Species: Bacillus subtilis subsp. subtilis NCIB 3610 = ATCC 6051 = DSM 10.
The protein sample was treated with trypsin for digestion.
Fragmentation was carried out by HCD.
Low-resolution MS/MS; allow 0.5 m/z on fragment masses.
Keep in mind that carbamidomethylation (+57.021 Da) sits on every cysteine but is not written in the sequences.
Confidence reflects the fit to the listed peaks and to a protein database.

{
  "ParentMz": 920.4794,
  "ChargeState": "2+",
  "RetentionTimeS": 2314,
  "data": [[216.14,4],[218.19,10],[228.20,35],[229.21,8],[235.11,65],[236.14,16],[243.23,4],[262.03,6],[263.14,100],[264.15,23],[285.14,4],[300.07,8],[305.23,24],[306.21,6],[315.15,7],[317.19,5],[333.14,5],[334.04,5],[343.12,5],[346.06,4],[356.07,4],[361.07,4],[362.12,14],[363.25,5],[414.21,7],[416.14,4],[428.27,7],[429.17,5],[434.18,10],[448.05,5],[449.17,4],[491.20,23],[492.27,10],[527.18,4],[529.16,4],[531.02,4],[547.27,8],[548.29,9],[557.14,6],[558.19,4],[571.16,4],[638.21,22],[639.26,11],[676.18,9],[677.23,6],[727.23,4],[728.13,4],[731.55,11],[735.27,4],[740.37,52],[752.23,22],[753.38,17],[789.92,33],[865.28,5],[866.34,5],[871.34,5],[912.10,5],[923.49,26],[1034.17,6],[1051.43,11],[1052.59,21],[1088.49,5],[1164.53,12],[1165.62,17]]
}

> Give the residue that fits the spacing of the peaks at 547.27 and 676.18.
Delta = 128.91; match: glutamate (E) (residue mass 129.04).

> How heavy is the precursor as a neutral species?
Result 1838.944 Da; calc: (m/z − 1.00728) × 2.

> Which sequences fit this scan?
VYVKGELEGINFGESAK
Estimated probability: 99%
Alternative assignments: none

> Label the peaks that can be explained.
  263.14 b2
  235.11 a2
  740.37 y14²⁺
  305.23 y3
  491.20 y5
  638.21 y6
  752.23 y7
  362.12 b3
  1164.53 y11
  1051.43 y10
  639.26 y6+i
  218.19 y2
  434.18 y4
  492.27 y5+i
  676.18 b6
  547.27 b5
  1088.49 b10
  363.25 b3+i
  865.28 y8
  735.27 y7-NH3
  416.14 y4-H2O
  529.16 b5-H2O

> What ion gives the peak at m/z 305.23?
m/z 305.23 is labelled y3, which refers to the last 3 residues (SAK), charge 1+.